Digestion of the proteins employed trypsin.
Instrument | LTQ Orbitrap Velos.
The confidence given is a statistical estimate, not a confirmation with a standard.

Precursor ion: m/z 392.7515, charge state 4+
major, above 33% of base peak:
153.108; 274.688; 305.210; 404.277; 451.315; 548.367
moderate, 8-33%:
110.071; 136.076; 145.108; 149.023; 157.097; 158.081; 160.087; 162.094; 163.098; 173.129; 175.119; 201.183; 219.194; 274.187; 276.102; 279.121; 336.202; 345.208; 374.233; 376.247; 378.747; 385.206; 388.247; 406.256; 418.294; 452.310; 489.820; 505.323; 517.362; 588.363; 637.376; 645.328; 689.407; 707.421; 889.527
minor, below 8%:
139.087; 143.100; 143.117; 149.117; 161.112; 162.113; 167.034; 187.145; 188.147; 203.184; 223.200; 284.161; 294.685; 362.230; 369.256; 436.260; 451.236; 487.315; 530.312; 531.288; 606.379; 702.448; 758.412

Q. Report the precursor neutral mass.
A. First m/z − 1.00728, then × 4: 1566.977 Da.

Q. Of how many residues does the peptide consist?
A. 9 residues.

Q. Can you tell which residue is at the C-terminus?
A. K, lysine.

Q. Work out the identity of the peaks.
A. 451.315 y1, 274.688 y2 2+, 548.367 y2, 305.210 whole tag, 505.323 b2, 388.247 prec-H2O 4+, 406.256 b1, 689.407 b4-H2O, 707.421 b4, 588.363 b3-H2O, 889.527 b6-H2O, 606.379 b3, 487.315 b2-H2O

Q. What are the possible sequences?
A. (+304.21)-TVTTISIPK(+304.21)
Confidence: 99%

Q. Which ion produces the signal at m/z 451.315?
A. m/z: 451.315 | Ion: y1 | Description: the last residue (K), charge 1+

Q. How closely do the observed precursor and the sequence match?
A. The theoretical value, m/z 392.7524, yields a relative error of -2.4 ppm.

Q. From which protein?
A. Phytase-like domain-containing protein (PHATRDRAFT_42786, B7FPJ1), residues 296 to 304.

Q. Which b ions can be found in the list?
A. b1, b2, b3 and b4.